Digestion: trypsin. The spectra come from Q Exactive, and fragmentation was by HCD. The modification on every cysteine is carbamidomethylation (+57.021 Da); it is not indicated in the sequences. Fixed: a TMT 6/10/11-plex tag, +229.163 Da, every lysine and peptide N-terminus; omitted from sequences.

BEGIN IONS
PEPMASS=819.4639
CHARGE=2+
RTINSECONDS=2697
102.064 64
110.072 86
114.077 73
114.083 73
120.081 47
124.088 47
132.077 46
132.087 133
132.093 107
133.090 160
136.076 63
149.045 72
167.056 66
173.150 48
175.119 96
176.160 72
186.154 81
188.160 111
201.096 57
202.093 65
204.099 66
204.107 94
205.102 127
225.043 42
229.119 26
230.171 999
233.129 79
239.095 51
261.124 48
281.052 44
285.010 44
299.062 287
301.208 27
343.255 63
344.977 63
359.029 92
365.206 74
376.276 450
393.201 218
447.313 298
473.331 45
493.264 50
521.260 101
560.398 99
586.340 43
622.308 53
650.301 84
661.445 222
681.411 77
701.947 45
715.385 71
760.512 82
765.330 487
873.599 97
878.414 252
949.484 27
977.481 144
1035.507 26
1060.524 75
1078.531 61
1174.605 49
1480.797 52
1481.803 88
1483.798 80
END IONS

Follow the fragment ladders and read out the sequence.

Given a precursor m/z of 819.4639 and a charge of 2+, the neutral mass equals 1636.913 Da.

The y-ion series, read from the C-terminus, with a start of 19.018 (water plus a proton):
y1 376.276: +357.258 = K(+229.16)
y2 447.313: +71.037 = A
y3 560.398: +113.085 = L/I
y4 661.445: +101.047 = T
y5 760.512: +99.067 = V
y6 873.599: +113.087 = L/I
Remainder from the last y ion to MH+: 764.32 = a gap, not read here

In the b series, reading runs from the N-terminus and begins at a proton (1.007):
b1 393.201: +392.194 = M(+31.99) with the terminal +229.16
b2 521.260: +128.059 = Q
b3 650.301: +129.041 = E
b4 765.330: +115.029 = D
b5 878.414: +113.084 = L/I
b6 977.481: +99.067 = V
b7 1078.531: +101.050 = T
Spacing between the final b ion and MH+ minus water: 541.38 = a gap, not read here

Assigned peptide M[Dioxidation]QEDLVTLAK, theoretical mass 1636.911 Da. These steps cannot tell L from I.

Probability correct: 0.90
Annotated peaks: whole tag 230.171, b4 765.330, y1 376.276, y2 447.313, b5 878.414, y4 661.445, b1 393.201, b6 977.481, b2 521.260, y3 560.398, y6 873.599, b3 650.301, y5 760.512, b7-H2O 1060.524, a1 365.206, b7 1078.531, a3 622.308, a2 493.264, a6 949.484, DL internal 229.119